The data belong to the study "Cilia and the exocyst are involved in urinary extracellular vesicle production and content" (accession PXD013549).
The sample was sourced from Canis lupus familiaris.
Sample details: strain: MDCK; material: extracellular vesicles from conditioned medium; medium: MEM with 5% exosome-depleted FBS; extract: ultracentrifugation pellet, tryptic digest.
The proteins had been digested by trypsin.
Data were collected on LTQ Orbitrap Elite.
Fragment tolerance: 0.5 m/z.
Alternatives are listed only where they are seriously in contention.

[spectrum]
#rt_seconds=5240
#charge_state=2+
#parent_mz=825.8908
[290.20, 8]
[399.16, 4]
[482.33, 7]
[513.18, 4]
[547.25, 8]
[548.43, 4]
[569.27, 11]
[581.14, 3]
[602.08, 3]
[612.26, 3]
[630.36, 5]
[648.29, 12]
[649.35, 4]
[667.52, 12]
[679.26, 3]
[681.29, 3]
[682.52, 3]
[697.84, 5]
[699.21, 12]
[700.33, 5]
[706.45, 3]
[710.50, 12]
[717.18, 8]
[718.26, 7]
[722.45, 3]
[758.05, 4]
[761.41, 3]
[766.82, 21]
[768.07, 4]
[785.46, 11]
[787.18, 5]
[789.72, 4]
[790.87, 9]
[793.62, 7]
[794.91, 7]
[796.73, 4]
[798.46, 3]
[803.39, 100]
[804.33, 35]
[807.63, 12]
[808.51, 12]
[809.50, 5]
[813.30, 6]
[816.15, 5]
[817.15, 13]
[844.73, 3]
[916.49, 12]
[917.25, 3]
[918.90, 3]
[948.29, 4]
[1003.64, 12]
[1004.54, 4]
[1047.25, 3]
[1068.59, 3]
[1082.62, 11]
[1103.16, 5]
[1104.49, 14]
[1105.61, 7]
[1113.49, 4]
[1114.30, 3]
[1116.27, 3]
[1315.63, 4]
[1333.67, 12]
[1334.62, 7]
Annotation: [(290.20, "a2"), (482.33, "y3"), (547.25, "b4"), (548.43, "b4 M+1"), (569.27, "y4"), (630.36, "b5-H2O"), (648.29, "b5"), (649.35, "b5 M+1"), (667.52, "y11(2+)"), (706.45, "y5"), (785.46, "y6-H2O"), (803.39, "y6"), (804.33, "y6 M+1"), (817.15, "parent-H2O(2+)"), (916.49, "y7"), (1003.64, "y8"), (1004.54, "y8 M+1"), (1082.62, "b9"), (1104.49, "y9"), (1105.61, "y9 M+1"), (1315.63, "y11-H2O"), (1333.67, "y11"), (1334.62, "y11 M+1")]
Proposed sequence: (cam)-FLNDTSLPHSC(cam)FR
Chance of being right: 0.70
Could also be: something unlisted, 0.30